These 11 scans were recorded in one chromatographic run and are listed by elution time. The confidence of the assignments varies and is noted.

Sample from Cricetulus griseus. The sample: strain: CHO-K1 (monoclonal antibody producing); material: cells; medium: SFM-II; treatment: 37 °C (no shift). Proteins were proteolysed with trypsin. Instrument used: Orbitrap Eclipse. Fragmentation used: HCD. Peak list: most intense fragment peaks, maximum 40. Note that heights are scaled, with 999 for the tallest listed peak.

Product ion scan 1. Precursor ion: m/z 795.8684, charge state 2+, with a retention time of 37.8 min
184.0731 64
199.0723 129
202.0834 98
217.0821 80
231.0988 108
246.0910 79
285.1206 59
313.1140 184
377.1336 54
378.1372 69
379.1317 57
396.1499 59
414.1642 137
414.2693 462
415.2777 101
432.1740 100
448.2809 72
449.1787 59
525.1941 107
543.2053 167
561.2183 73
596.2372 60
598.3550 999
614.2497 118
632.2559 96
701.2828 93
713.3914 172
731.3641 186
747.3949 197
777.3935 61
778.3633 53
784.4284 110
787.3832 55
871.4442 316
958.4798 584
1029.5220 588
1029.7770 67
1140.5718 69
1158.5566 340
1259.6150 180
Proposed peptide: GGSETEASSADPSPGIK isolated at M+1 (prob. 99%)
Annotated peaks: b3-18 (184.0731), SE-18 internal (199.0723), b3 (202.0834), SE internal (217.0821), ET internal (231.0988), b4-18 (313.1140), b5-18 (414.1642), y4 (414.2693), b5 (432.1740), b6-18 (543.2053), b6 (561.2183), y6 (598.3550), b7-18 (614.2497), b7 (632.2559), b8-18 (701.2828), y7 (713.3914), y8 (784.4284), y9 (871.4442), y10 (958.4798), y11 (1029.5220), y12-18 (1140.5718), y12 (1158.5566), y13 (1259.6150)

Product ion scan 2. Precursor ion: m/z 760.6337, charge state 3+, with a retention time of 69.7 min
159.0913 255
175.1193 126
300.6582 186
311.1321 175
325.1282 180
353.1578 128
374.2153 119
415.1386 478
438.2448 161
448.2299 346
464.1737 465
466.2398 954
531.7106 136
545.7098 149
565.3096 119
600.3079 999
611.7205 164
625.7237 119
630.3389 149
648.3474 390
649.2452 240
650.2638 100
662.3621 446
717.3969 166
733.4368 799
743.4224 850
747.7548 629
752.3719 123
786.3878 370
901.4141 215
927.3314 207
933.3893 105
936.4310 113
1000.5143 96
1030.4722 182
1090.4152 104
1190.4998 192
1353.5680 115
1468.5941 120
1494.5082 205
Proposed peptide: C(pyrocam)RDPHYDYC(cam)EDWPEAQR (prob. 70%) / something else (prob. 30%)
Annotated peaks: imm(W) (159.0913), y1 (175.1193), y5(2+) (300.6582), b5(2+) (325.1282), y3 (374.2153), b3 (415.1386), b7(2+) (464.1737), b8(2+) (545.7098), y5 (600.3079), b9(2+) (625.7237), b5 (649.2452), b11(2+) (747.7548), y6 (786.3878), y7 (901.4141), b7 (927.3314), y14(2+) (933.3893), y8 (1030.4722), b8 (1090.4152), y9 (1190.4998), y10 (1353.5680), y11 (1468.5941), b11 (1494.5082)

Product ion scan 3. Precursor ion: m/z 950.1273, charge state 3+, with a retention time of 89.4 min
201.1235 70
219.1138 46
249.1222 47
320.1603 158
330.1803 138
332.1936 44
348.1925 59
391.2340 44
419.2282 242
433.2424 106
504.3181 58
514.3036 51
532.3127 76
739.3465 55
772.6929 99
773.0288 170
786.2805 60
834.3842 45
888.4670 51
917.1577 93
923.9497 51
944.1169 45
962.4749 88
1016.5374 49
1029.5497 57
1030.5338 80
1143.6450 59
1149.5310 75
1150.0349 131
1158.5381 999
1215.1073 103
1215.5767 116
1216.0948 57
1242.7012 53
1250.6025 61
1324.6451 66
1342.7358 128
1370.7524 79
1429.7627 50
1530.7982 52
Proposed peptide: VTFALPEDEAEDTSPLAVKQESDEVK isolated at M+1 (prob. 90%)
Annotated peaks: b2 (201.1235), FA internal (219.1138), TF internal (249.1222), TFA internal (320.1603), b3-18 (330.1803), b3 (348.1925), a4 (391.2340), b4 (419.2282), TFAL internal (433.2424), a5 (504.3181), b5-18 (514.3036), b5 (532.3127), y7 (834.3842), prec-17(3+) (944.1169), y8 (962.4749), y21-18(2+) (1149.5310), y21-17(2+) (1150.0349), y21(2+) (1158.5381), y23(2+) (1250.6025), y12 (1342.7358), y13 (1429.7627), y14 (1530.7982)

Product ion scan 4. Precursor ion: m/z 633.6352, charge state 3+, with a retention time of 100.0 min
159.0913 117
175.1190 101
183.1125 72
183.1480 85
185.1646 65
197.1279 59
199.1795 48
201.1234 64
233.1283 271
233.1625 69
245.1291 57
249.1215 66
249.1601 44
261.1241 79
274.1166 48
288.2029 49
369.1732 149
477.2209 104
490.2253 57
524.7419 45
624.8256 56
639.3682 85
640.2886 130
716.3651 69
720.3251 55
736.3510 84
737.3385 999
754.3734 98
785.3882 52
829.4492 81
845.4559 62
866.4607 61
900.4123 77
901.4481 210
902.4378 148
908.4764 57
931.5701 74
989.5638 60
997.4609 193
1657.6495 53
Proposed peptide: DKYFVTFPYPYMNGR isolated at M+1 (prob. 99%)
Annotated peaks: y1 (175.1190), VT-18 internal (183.1125), VT internal (201.1234), PY-28 internal (233.1283), FP internal (245.1291), TF internal (249.1215), PY internal (261.1241), y6(2+) (369.1732), y4 (477.2209), y5 (640.2886), y6-17 (720.3251), y6 (737.3385), b6 (754.3734), y7 (900.4123), b7 (901.4481), y8 (997.4609)

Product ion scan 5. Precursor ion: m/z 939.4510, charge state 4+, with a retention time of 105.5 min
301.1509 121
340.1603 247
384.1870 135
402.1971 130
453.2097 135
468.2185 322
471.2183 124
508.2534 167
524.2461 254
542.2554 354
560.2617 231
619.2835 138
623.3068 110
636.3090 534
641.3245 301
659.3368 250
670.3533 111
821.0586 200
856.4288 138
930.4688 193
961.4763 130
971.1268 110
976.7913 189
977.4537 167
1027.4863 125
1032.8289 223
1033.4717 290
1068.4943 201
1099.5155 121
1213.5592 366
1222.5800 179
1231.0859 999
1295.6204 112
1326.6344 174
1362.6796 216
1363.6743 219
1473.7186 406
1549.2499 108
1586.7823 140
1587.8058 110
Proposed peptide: SAAATSAVPAPNQQPEVFC(cam)NQIFINNEWHDAISK (prob. 90%)
Precursor mass error: -2.6 ppm
Annotated peaks: b4 (301.1509), PNQ internal (340.1603), b5-18 (384.1870), b5 (402.1971), PNQQ internal (468.2185), b6-18 (471.2183), PAPNQ internal (508.2534), b7-18 (542.2554), b7 (560.2617), PAPNQQ internal (636.3090), b8-18 (641.3245), b8 (659.3368), y6 (670.3533), y20(3+) (821.0586), y7 (856.4288), y24(3+) (976.7913), y26(3+) (1032.8289), y17(2+) (1068.4943), y9 (1099.5155), y10 (1213.5592), y20-17(2+) (1222.5800), y20(2+) (1231.0859), y11 (1326.6344), y12 (1473.7186), y13 (1586.7823)

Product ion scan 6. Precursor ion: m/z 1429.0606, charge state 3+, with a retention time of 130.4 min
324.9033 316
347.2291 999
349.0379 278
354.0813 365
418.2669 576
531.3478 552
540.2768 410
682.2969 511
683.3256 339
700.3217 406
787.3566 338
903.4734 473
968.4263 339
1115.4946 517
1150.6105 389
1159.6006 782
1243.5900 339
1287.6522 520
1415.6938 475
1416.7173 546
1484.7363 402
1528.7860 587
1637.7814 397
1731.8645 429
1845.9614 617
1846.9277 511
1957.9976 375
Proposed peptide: EELEQASQAQGAQLTAQVASLTALNTTLQQQQDQELASLK isolated at M+2 (prob. 85%) / something else (prob. 15%)
Annotated peaks: y3 (347.2291), y4 (418.2669), y5 (531.3478), b6-18 (682.2969), b6 (700.3217), b7 (787.3566), y8 (903.4734), b9-18 (968.4263), y10 (1159.6006), y11 (1287.6522), y12 (1415.6938), y13 (1528.7860), b16-18 (1637.7814), y17 (1957.9976)

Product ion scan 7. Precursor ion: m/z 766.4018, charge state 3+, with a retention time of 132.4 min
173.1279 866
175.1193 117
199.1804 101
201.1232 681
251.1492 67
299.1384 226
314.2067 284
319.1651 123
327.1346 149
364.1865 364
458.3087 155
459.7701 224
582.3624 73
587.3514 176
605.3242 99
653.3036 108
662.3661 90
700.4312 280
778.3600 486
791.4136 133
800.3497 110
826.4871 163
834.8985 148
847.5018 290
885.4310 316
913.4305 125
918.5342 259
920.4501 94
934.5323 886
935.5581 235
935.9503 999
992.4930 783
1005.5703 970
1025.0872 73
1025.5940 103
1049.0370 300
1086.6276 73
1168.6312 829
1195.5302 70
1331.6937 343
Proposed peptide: unassigned

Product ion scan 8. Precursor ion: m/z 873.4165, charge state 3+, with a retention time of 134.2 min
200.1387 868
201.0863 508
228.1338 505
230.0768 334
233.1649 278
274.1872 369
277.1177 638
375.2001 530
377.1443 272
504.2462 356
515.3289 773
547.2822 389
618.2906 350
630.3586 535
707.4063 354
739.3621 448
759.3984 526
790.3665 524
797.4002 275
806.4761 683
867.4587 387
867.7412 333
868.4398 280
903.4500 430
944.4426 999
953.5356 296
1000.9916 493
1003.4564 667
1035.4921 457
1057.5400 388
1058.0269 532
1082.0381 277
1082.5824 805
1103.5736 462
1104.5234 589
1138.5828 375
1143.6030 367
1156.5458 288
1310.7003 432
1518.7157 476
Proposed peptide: NDFQLIGIQDGYLSLLQDSGEVR and a calcium ion in place of two protons (+37.947 Da), position not fixed by the fragments (prob. 40%) / something else (prob. 60%)
Annotated peaks: b2 (230.0768), y2 (274.1872), b3 (377.1443), DFQL internal (504.2462), y5 (547.2822), b5 (618.2906), y7 (790.3665), prec-17(3+) (867.7412), y8 (903.4500), y17(2+) (944.4426), y18(2+) (1000.9916), y19(2+) (1057.5400), y10 (1103.5736)

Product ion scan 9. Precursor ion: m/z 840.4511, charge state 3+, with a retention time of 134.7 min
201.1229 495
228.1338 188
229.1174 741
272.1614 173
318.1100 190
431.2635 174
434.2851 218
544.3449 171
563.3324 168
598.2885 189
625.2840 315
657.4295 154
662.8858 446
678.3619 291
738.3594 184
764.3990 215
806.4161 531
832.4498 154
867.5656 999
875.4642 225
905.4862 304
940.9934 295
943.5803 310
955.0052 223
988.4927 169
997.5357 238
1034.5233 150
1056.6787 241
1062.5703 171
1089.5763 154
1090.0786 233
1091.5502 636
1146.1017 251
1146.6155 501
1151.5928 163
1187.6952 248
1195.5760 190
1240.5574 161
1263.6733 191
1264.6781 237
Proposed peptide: VELNALMTDETISNVPILILGNK with a sodium ion in place of a proton (+21.982 Da); the site is not settled (prob. 40%) / something else (prob. 60%)
Annotated peaks: a2 (201.1229), b2 (229.1174), y4 (431.2635), y8(2+) (434.2851), y5 (544.3449), y6 (657.4295), y8 (867.5656), y20(2+) (1089.5763), y20(2+)+i (1090.0786)

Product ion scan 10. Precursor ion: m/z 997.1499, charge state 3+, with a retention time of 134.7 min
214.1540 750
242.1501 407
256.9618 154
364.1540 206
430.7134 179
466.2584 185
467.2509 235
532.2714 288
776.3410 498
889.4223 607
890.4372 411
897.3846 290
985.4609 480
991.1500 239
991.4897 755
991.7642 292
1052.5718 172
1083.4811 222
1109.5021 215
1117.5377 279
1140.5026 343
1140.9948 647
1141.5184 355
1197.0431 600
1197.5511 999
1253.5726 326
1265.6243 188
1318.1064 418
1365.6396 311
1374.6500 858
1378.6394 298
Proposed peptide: QILEILNNTGVDYETFDILEDEEVR plus a sodium ion in place of a proton (+21.982 Da), site not determined (prob. 40%) / something else (prob. 60%)
Annotated peaks: a2 (214.1540), b2 (242.1501), b4-17 (467.2509), y4 (532.2714), y6 (776.3410), y7 (889.4223), prec-18(3+) (991.1500), prec-18(3+)+i (991.4897), y18(2+) (1083.4811), y9 (1117.5377), y19(2+) (1140.5026), y19(2+)+i (1140.9948), y20(2+) (1197.0431), y20(2+)+i (1197.5511), y21(2+) (1253.5726), y22(2+) (1318.1064), y11 (1365.6396), y23(2+) (1374.6500)

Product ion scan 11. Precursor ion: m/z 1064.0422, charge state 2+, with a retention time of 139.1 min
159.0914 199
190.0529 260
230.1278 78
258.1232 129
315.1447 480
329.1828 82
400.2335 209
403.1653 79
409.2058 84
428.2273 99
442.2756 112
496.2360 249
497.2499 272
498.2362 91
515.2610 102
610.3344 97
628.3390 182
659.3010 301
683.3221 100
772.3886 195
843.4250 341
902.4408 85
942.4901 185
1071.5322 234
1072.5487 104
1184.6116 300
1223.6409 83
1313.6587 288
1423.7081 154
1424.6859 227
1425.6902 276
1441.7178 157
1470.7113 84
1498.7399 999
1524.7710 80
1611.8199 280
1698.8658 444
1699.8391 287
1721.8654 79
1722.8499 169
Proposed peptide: WAGLSIGQEIEVALYSFDK isolated at M+1 (prob. 99%)
Annotated peaks: imm(W) (159.0914), a2 (230.1278), b2 (258.1232), b3 (315.1447), AGLS internal (329.1828), a4 (400.2335), y3 (409.2058), b4 (428.2273), y4 (496.2360), b5-18 (497.2499), b5 (515.2610), b6-18 (610.3344), b6 (628.3390), y5 (659.3010), y6 (772.3886), y7 (843.4250), y8 (942.4901), y9 (1071.5322), y11 (1313.6587), y12-18 (1423.7081), y12-17 (1424.6859), y12-17+i (1425.6902), y12 (1441.7178), y13 (1498.7399), y14 (1611.8199), y15 (1698.8658)